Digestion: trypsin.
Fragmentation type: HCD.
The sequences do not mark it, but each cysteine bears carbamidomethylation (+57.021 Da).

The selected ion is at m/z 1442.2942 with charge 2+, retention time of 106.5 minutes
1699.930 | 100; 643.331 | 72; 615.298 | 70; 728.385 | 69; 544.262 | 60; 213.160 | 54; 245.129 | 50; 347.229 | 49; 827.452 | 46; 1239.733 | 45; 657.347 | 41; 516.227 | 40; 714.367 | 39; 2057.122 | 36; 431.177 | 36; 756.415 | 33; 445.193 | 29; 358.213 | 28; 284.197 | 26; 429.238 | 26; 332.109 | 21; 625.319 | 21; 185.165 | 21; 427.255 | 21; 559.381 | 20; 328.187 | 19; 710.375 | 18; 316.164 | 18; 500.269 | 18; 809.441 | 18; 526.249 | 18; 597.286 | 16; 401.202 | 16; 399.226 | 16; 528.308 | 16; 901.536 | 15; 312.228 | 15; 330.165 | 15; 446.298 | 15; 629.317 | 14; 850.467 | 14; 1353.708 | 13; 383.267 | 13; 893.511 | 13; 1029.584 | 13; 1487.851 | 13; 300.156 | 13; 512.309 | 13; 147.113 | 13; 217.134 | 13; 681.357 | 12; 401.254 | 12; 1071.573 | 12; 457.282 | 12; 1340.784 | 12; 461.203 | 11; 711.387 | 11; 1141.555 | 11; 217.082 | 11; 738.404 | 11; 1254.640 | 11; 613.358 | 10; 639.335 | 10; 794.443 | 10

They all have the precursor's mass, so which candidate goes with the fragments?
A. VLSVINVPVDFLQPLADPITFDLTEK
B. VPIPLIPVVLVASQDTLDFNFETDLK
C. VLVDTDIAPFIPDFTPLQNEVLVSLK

Answer: C (VLVDTDIAPFIPDFTPLQNEVLVSLK). Matches among the b and y ions: 2 for A, 1 for B and 19 for C.

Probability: 99%
Fragment matches:
147.113 y1
185.165 a2
213.160 b2
217.082 int. DT
217.134 int. PF-CO
245.129 int. PF
300.156 int. DIA
312.228 b3
316.164 int. APF
328.187 int. LVD
330.165 int. TDI
332.109 int. DTD
347.229 y3
358.213 int. PFI
401.202 int. TDIA
427.255 b4
429.238 int. LVDT
431.177 int. VDTD
445.193 int. DTDI
446.298 y4
461.203 int. PDFT
528.308 b5
559.381 y5
625.319 b6-H2O
643.331 b6
681.357 int. PLQNEV
738.404 b7-H2O
756.415 b7
809.441 b8-H2O
827.452 b8
850.467 y15^2
901.536 y8
1071.573 b10
1239.733 y11
1340.784 y12
1487.851 y13
1699.930 y15
2057.122 y18